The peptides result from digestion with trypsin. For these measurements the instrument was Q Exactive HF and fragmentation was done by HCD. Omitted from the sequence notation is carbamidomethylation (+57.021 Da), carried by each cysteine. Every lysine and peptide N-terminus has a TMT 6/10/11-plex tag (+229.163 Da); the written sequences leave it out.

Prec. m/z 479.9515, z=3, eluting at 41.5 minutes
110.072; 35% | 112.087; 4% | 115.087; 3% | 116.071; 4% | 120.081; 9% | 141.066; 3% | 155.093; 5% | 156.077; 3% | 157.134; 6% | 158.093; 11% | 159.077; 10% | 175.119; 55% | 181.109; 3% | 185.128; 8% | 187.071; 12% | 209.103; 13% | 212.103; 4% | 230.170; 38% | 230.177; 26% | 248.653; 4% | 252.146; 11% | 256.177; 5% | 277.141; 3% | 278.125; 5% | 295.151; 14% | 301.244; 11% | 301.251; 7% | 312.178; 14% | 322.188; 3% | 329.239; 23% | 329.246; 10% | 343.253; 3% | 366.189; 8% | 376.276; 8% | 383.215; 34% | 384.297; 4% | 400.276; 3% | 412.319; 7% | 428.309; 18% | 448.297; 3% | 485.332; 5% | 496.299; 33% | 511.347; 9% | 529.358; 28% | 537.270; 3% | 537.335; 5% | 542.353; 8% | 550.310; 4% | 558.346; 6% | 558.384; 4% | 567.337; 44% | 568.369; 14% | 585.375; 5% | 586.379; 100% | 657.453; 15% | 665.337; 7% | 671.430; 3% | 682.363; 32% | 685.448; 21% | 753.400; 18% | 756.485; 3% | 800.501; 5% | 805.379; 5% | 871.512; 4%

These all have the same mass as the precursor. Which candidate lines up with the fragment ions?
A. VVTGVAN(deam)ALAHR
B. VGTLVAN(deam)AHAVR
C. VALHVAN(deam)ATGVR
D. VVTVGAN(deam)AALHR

A
b and y ions that find a matching peak: 15 for A, 2 for B, 4 for C and 13 for D.

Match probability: 0.99
Assignments:
586.379 → b4
175.119 → y1
567.337 → y5
230.170 → tag ion
110.072 → imm(H)
383.215 → y3
496.299 → y4
682.363 → y6
529.358 → b3
329.239 → b1
685.448 → b5
753.400 → y7
428.309 → b2
657.453 → a5
568.369 → b4-H2O
295.151 → y2-NH3
312.178 → y2
209.103 → int. AH
187.071 → int. AN(deam)
301.244 → a1
158.093 → y1-NH3
159.077 → int. TG
511.347 → b3-H2O
185.128 → int. AL
366.189 → y3-NH3
665.337 → y6-NH3
157.134 → int. AL-CO
558.384 → a4
550.310 → y5-NH3
871.512 → b7
112.087 → imm(R-NH3)
248.653 → y4++
322.188 → int. LAH
141.066 → int. TG-H2O
756.485 → b6
181.109 → int. AH-CO